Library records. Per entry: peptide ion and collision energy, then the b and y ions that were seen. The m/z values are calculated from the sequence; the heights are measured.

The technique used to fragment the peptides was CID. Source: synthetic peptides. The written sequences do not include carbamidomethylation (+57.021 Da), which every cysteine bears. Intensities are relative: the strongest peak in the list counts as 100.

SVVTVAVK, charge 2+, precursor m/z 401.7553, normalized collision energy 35
  616.403|100 = y6
  187.108|29 = b2
  517.334|11 = y5
  286.176|4 = b3
  308.705|2 = y6++
  416.287|1 = y4
  317.218|1 = y3
  246.181|1 = y2
  387.224|1 = b4
  557.329|1 = b6
  656.398|1 = b7
  147.113|1 = y1
  358.239|1 = y7++
  486.292|1 = b5
  715.471|1 = y7

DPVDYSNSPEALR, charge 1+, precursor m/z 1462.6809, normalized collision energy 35
  1347.654|100 = y12
  1036.506|38 = y9
  1250.601|3 = y11
  1151.533|2 = y10
  585.336|1 = y5
  672.367|1 = y6
  873.442|1 = y8
  1288.569|1 = b12
  878.353|1 = b8
  786.410|1 = y7
  1175.485|1 = b11
  1104.448|1 = b10
  590.246|1 = b5
  677.278|1 = b6
  791.321|1 = b7
  488.283|1 = y4
  427.182|1 = b4
  975.405|1 = b9

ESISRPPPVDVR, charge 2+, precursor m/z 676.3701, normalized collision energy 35
  1078.553|100 = b10
  274.187|57 = y2
  779.441|11 = y7
  573.299|10 = b5
  1177.621|3 = b11
  488.283|2 = y4
  568.333|1 = y10++
  963.526|1 = b9
  585.336|1 = y5
  330.166|1 = b3
  511.791|1 = y9++
  935.542|1 = y8
  589.314|1 = b11++
  417.198|1 = b4
  482.267|1 = b9++
  335.680|1 = b6++
  767.405|1 = b7
  468.275|1 = y8++
  389.214|1 = y3
  390.224|1 = y7++
  384.206|1 = b7++
  1022.574|1 = y9
  864.457|1 = b8
  1135.658|1 = y10

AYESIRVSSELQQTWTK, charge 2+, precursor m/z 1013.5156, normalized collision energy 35
  1122.543|100 = b10
  1363.685|100 = b12
  831.944|91 = y14++
  1491.744|80 = b13
  1235.627|80 = b11
  1592.792|66 = b14
  904.489|51 = y7
  906.468|48 = b8
  1778.871|42 = b15
  720.367|38 = b6
  1207.595|38 = y10
  535.287|35 = y4
  993.500|34 = b9
  434.240|33 = y3
  791.405|33 = y6
  819.436|33 = b7
  788.428|29 = y13++
  1306.664|26 = y11
  1120.563|25 = y9
  896.465|25 = y15++
  663.346|20 = y5
  1575.849|19 = y13
  796.899|19 = b14++
  940.463|18 = b16++
  1879.918|14 = b16
  1462.765|12 = y12
  1033.531|9 = y8
  746.376|8 = b13++
  517.269|7 = y8++
  731.886|7 = y12++
  682.346|7 = b12++
  889.939|7 = b15++
  1662.881|3 = y14
  451.182|3 = b4
  561.775|3 = b10++
  564.266|3 = b5
  618.317|2 = b11++
  604.301|2 = y10++
  364.150|1 = b3
  1791.924|1 = y15
  497.254|1 = b9++

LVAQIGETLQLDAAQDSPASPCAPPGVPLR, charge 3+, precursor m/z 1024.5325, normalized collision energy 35
  735.451|100 = y7
  1063.572|57 = y10
  385.256|31 = y3
  532.289|21 = y10++
  1010.002|19 = y20++
  1166.678|15 = b11
  806.488|14 = y8
  659.850|14 = y13++
  925.535|13 = b9
  1318.694|12 = y13
  1753.897|12 = b17
  1053.594|11 = b10
  1281.705|10 = b12
  1150.604|10 = y11
  824.909|9 = y16++
  1423.779|9 = b14
  1352.742|9 = b13
  368.229|8 = y7++
  525.340|8 = b5
  1405.726|8 = y14
  638.398|8 = y6
  966.519|7 = y9
  1551.838|5 = b15
  812.451|5 = b8
  895.946|5 = y18++
  711.404|4 = b7
  484.324|4 = y4
  582.361|3 = b6
  541.346|3 = y5
  1221.641|2 = y12
  1520.753|2 = y15
  1181.097|2 = y23++
  1330.671|2 = y26++
  1430.219|1 = y28++
  1479.753|1 = y29++
  1790.885|1 = y18

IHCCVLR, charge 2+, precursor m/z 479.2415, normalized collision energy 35
  707.333|100 = y5
  422.699|96 = y6++
  251.150|41 = b2
  547.302|10 = y4
  411.181|6 = b3
  783.364|4 = b6
  175.119|3 = y1
  670.280|2 = b5
  288.203|2 = y2
  387.271|1 = y3
  844.392|1 = y6
  354.170|1 = y5++
  571.212|1 = b4
  335.644|1 = b5++
  286.109|1 = b4++
  274.155|1 = y4++

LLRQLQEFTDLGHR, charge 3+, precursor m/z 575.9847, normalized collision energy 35
  750.389|100 = y12++
  698.358|23 = y6
  369.199|17 = y3
  597.310|15 = y5
  482.283|13 = y4
  622.835|12 = b10++
  845.426|11 = y7
  752.478|9 = b6
  881.520|9 = b7
  624.419|8 = b5
  806.931|7 = y13++
  423.217|7 = y7++
  441.264|7 = b7++
  974.469|7 = y8
  227.175|6 = b2
  514.798|6 = b8++
  776.418|5 = b13++
  565.322|5 = b9++
  551.767|4 = y9++
  376.742|4 = b6++
  312.178|3 = y2
  349.683|3 = y6++
  241.645|3 = y4++
  511.335|3 = b4
  299.159|3 = y5++
  679.377|3 = b11++
  383.277|3 = b3
  487.738|2 = y8++
  1028.589|2 = b8
  1244.663|2 = b10
  608.309|2 = y10++
  312.713|1 = b5++
  175.119|1 = y1
  672.339|1 = y11++
  707.888|1 = b12++
  1129.636|1 = b9
  1102.528|1 = y9
  256.171|1 = b4++
  185.103|1 = y3++
  1414.769|1 = b12
  192.142|1 = b3++
  1357.747|1 = b11